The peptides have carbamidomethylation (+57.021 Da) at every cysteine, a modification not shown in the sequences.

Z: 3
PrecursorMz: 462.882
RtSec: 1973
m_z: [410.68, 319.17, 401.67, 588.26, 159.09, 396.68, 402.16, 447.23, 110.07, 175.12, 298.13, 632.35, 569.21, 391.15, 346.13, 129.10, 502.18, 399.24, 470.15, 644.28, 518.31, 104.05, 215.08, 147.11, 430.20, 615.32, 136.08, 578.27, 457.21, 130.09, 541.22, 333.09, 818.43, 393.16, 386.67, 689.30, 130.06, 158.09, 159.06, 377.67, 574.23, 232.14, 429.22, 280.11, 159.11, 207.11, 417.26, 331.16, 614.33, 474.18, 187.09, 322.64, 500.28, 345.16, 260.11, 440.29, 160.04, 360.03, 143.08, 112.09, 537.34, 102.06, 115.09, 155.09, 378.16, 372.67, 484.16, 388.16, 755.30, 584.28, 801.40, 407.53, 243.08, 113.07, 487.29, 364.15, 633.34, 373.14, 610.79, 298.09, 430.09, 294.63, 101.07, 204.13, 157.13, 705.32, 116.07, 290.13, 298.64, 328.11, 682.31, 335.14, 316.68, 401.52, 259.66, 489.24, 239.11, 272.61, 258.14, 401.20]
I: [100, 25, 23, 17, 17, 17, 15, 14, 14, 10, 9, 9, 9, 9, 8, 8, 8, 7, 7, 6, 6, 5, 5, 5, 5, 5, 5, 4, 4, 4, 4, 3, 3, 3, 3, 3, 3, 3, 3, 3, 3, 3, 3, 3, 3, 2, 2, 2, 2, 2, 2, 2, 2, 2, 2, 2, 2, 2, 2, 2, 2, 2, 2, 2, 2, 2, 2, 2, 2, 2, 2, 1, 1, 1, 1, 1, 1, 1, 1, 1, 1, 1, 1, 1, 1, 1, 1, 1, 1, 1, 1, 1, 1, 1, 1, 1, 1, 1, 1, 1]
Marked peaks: y1 +R at 175.12, y3 +NK at 417.26, y4 +T at 518.31, y4²⁺ at 259.66, y5 +N at 632.35, y5²⁺ at 316.68, y6 +W at 818.43, b4 at 470.15, b5 +V at 569.21, b6 +W at 755.30, y1-NH3 at 158.09, y5-H2O at 614.33, y5-NH3 at 615.32, y6-NH3 at 801.40, y6-NH3²⁺ at 401.20, a5 at 541.22, precursor-NH3³⁺ at 457.21, imm H at 110.07, imm R-NH3 at 112.09, imm W at 159.09
Best match: HCGDVWNTNKR 99%
Modifications: only the fixed ones; Bonds covered: 6 of 10; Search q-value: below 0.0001; Source protein: Coiled-coil domain-containing protein 127 (Ccdc127, Q3TC33); Position in protein: 218-228; Protein's organism: Mus musculus; Observed mass: 1385.624 Da

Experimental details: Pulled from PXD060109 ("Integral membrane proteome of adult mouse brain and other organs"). Taxon: Mus musculus. Sample details: genotype: wild type; material: heart; extract: integral membrane fraction (carbonate-extracted); time: adult. Proteolytic enzyme: trypsin.